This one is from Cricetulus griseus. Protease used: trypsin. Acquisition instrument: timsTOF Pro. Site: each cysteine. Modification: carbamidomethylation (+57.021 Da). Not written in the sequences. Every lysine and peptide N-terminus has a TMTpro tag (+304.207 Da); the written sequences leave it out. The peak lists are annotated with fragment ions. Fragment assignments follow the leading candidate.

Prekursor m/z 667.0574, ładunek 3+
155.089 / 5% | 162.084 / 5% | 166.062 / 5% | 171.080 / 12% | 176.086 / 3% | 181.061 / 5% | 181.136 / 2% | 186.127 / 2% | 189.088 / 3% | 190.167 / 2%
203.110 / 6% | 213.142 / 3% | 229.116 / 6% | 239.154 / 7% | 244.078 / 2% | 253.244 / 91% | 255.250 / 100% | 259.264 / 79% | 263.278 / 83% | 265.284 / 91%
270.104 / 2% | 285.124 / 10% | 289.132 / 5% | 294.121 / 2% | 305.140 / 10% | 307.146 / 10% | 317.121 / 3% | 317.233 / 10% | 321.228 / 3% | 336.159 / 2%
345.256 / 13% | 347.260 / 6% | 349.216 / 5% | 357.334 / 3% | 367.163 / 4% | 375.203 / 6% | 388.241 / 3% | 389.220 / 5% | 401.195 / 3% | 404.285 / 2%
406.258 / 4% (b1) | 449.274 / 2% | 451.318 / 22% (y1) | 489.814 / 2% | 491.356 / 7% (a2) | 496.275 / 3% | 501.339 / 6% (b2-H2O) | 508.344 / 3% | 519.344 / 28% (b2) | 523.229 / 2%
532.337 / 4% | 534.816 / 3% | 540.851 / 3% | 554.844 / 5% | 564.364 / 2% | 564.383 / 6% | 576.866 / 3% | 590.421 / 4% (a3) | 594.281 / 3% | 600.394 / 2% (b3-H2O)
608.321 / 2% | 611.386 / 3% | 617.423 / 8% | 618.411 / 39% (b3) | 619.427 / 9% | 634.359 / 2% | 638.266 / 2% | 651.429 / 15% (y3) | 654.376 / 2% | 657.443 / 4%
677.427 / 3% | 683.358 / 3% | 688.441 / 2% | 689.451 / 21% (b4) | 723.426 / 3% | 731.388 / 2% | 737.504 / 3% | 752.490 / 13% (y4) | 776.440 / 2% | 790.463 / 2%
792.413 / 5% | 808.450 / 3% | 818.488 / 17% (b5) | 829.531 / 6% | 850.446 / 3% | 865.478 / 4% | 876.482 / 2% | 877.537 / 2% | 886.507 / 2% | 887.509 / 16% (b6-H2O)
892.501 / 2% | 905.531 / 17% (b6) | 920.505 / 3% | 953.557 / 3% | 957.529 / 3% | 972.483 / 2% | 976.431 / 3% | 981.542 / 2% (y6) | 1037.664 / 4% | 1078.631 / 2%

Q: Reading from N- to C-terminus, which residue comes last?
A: It is lysine (K).

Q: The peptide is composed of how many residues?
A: It contains 13 residues.

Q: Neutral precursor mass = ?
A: 1998.150 Da, the result of (m/z minus 1.00728) times 3.

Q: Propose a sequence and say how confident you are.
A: TIVAESLDNTSIK (very high, 99%)

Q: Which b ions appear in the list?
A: b1, b2, b3, b4, b5 and b6.